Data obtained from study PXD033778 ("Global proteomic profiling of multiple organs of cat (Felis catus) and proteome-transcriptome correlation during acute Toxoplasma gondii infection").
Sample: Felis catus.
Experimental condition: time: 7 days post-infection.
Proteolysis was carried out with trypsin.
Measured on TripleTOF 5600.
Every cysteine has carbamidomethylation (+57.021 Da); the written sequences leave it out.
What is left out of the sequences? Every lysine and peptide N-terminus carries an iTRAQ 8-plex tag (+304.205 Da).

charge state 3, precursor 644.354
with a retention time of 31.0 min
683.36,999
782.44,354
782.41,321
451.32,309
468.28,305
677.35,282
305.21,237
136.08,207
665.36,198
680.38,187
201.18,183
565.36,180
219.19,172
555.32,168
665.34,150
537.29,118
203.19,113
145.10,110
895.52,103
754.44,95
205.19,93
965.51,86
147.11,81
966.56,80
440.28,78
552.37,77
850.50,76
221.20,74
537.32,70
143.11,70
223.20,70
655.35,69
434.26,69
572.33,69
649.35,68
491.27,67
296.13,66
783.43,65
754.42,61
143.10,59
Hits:
#1 YSQVLADGLDNK, probability 0.99
Modified residues: only the fixed ones; Chemical formula: C71[13C]14H139N21[15N]2O27; Bond coverage: 10 of 11; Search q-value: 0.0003; From protein: Small ribosomal subunit protein uS13 (A0ABI7VRD2); Species: Felis catus; Observed mass: 1930.040 Da; Residues the ladder does not order: G8-L9
Assignments:
683.36,999 (b3)
782.44,354 (b4)
782.41,321 (unassigned)
451.32,309 (y1)
468.28,305 (b1)
677.35,282 (unassigned)
305.21,237 (tag ion)
136.08,207 (imm Y)
665.36,198 (b3-H2O)
680.38,187 (y3)
201.18,183 (unassigned)
565.36,180 (y2)
219.19,172 (unassigned)
555.32,168 (b2)
665.34,150 (unassigned)
537.29,118 (b2-H2O)
203.19,113 (unassigned)
145.10,110 (unassigned)
895.52,103 (b5)
754.44,95 (a4)
205.19,93 (unassigned)
965.51,86 (y6)
147.11,81 (unassigned)
966.56,80 (b6)
440.28,78 (a1)
552.37,77 (unassigned)
850.50,76 (y5)
221.20,74 (unassigned)
537.32,70 (unassigned)
143.11,70 (unassigned)
223.20,70 (unassigned)
655.35,69 (unassigned)
434.26,69 (unassigned)
572.33,69 (unassigned)
649.35,68 (unassigned)
491.27,67 (unassigned)
296.13,66 (unassigned)
783.43,65 (unassigned)
754.42,61 (unassigned)
143.10,59 (unassigned)